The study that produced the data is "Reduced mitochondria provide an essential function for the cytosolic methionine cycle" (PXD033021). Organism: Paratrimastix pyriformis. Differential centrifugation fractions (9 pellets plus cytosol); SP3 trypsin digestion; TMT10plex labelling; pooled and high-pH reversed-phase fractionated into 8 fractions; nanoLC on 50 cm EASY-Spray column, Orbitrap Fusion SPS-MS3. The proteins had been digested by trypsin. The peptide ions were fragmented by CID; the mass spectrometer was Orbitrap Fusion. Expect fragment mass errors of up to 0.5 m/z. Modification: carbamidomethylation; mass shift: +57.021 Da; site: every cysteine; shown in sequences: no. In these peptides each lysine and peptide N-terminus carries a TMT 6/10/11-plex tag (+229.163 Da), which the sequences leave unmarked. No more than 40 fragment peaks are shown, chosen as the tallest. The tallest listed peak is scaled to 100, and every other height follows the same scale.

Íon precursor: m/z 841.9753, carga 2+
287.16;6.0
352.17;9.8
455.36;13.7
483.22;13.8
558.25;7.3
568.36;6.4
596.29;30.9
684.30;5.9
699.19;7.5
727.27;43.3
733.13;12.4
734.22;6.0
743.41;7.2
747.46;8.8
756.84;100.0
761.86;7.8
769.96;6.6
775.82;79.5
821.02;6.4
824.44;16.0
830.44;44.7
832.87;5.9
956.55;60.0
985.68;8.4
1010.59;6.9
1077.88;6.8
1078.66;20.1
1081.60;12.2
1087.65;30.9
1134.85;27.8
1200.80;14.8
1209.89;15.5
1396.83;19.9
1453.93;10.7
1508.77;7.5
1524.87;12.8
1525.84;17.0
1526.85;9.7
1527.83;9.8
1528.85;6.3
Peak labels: 956.55: y7 | 1087.65: y8 +M | 1200.80: y9 +L | 1396.83: y11 +PV | 699.19: y11^2+ | 287.16: b1 +G | 483.22: b3 +PV | 596.29: b4 +L | 727.27: b5 +M | 824.44: b6 +P | 1010.59: b7 +W | 1081.60: b8 +A | 1209.89: b9 +Q | 1508.77: b11 +WL | 455.36: a3 | 568.36: a4 | 832.87: parent-H2O^2+
Top candidate: GPVLMPWAQWLR
Probability correct: 99%
Chemical formula: C78[13C]4H124N19[15N]O16S
Mass error: +1.8 ppm
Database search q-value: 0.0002
Protein match: Anaphase-promoting complex subunit 1 (PAPYR_4389, A0ABQ8UK94)
Protein's organism: Paratrimastix pyriformis
Neutral mass: 1681.936 Da
Order taken from the database: P2-V3, W10-L11